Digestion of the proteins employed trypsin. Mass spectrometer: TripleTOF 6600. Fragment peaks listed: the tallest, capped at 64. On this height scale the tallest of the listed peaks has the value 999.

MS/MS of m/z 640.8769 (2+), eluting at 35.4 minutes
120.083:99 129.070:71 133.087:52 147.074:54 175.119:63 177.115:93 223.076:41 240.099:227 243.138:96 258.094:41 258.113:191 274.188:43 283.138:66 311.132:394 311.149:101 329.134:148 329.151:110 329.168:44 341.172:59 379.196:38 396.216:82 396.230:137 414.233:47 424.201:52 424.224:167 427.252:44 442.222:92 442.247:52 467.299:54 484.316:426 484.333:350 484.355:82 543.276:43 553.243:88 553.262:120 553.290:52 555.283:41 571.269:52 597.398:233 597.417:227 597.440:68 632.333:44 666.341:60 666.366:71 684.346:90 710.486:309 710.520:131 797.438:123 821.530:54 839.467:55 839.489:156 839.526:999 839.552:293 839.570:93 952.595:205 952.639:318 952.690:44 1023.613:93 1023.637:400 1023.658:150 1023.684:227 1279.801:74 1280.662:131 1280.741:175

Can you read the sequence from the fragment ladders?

For the precursor at m/z 640.8769 in charge state 2+, the neutral mass is 1279.739 Da.

y ladder (C-terminus first), start = water + proton (19.018):
y1 175.119: +156.101 = R
y2 274.188: +99.069 = V
y4 484.316: +210.128 = a mass that would fit L/I + P
y5 597.417: +113.101 = L/I
y6 710.486: +113.069 = L/I
y7 839.526: +129.040 = E
y9 1023.658: +184.132 = a mass that would fit A + L/I
From the last y ion to the intact peptide (MH+): 257.09 = a mass that would fit E + Q

b fragments, read from the N-terminus, starting with one proton (1.007):
b2 258.113: +257.106 = a mass that would fit A + W, or E + Q
b3 329.151: +71.038 = A
b4 442.222: +113.071 = L/I
b5 571.269: +129.047 = E
b6 684.346: +113.077 = L/I
b7 797.438: +113.092 = L/I

Sequence with mass gaps: <257.106>ALELL<210.128>VR. L is written for L/I.

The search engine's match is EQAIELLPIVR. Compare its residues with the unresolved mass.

The gap of 257.106 is EQ, calculated 257.101.
The gap of 210.128 is PI, calculated 210.137.
The peptide's calculated mass is 1279.750 Da.

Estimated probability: 99%
Peaks accounted for:
y1 175.119
b2-18 240.099
b2 258.113
y2 274.188
b3-18 311.132
b3 329.151
a4 414.233
b4-18 424.224
AIEL internal 427.252
b4 442.222
y4-17 467.299
y4 484.316
a5 543.276
b5-18 553.262
b5 571.269
y5 597.417
b6-18 666.341
b6 684.346
y6 710.486
b7 797.438
y7-18 821.530
y7 839.526
y9 1023.658